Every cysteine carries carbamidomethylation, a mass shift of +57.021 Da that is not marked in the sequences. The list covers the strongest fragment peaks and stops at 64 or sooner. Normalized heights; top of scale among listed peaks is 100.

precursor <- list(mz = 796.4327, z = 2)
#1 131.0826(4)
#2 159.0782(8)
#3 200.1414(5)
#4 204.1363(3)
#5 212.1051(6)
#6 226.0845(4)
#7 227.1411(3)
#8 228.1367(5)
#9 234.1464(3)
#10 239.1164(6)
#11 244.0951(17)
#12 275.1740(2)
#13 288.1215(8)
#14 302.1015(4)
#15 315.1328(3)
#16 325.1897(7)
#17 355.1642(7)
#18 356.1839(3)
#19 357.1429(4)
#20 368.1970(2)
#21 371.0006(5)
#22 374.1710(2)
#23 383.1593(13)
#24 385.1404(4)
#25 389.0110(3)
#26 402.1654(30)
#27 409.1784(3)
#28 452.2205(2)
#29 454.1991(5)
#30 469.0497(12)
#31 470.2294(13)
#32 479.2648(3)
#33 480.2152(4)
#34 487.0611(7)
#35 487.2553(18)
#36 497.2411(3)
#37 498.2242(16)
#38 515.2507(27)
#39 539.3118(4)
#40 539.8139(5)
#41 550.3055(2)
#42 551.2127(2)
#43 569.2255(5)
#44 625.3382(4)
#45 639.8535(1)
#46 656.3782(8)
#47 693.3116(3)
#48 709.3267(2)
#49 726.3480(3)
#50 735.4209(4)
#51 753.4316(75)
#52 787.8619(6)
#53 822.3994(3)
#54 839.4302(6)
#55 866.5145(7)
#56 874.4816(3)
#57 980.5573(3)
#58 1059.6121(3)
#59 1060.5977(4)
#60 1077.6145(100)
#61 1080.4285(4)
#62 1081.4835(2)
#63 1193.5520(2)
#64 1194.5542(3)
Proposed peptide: SAENIPNLPPGGGLAGK - 0.99
PTMs: none; Chemical formula: C69H114N20O23; Mass error: +9.0 ppm; Explained intensity: 73%; Bonds covered: 10 of 16; From protein: Protein phosphatase 1B (PPM1B, O75688); Precursor neutral mass: 1590.851 Da
Annotated peaks: 204.14 = y2 | 275.17 = y3 | 656.38 = y8 | 753.43 = y9 | 866.51 = y10 | 980.56 = y11 | 1077.61 = y12 | 539.31 = y12^2 | 159.08 = b2 | 288.12 = b3 | 402.17 = b4 | 515.25 = b5 | 726.35 = b7 | 839.43 = b8 | 1060.60 = y12-NH3 | 385.14 = b4-NH3 | 497.24 = b5-H2O | 498.22 = b5-NH3 | 709.33 = b7-NH3 | 822.40 = b8-NH3 | 131.08 = a2 | 374.17 = a4 | 487.26 = a5 | 200.14 = int. NI-CO | 212.11 = int. PN | 226.08 = int. EN-H2O | 228.14 = int. NI | 244.10 = int. EN | 315.13 = int. AEN | 325.19 = int. NIP | 479.26 = int. PPGGGL | 539.81 = y12^2 13C

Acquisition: organism=Homo sapiens. Tandem mass spectra were obtained by HCD.